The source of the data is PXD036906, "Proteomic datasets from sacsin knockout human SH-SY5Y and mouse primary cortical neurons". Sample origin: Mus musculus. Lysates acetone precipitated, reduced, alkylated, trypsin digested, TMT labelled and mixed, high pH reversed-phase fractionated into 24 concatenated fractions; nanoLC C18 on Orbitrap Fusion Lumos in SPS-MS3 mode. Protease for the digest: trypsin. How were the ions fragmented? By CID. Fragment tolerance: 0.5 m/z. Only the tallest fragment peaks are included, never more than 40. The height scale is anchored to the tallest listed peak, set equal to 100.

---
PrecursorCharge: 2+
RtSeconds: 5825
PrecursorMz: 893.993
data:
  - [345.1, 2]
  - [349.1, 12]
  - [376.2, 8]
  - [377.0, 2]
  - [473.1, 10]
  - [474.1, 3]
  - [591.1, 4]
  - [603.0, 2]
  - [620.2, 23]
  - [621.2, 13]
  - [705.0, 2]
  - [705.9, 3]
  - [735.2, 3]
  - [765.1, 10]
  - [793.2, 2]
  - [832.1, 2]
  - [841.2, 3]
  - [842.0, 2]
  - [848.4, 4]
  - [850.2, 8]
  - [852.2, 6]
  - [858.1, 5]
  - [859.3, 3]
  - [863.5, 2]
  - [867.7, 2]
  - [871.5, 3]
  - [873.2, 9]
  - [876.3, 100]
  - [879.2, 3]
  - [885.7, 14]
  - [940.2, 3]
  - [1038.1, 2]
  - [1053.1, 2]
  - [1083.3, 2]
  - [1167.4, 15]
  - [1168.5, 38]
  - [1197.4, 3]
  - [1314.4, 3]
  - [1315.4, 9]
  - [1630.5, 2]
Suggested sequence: [TMT6plex]-DFVNSFIDFPK[TMT6plex] (very strong, 99%)
Modified residues: a TMT 6/10/11-plex tag on the N-terminus and a TMT 6/10/11-plex tag on K11; Elemental formula: C80[13C]8H129N15[15N]2O22; Monoisotopic mass: 1785.9707 Da; Backbone bonds with an ion: 7 of 10; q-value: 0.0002
Peak assignments: y1 376.2, y2 473.1, y3 620.2, y4 735.2, y5 848.4, b1 345.1, b3 591.1, b8 1167.4, b9 1314.4, prec-NH3++ 885.7, y1 isotope 377.0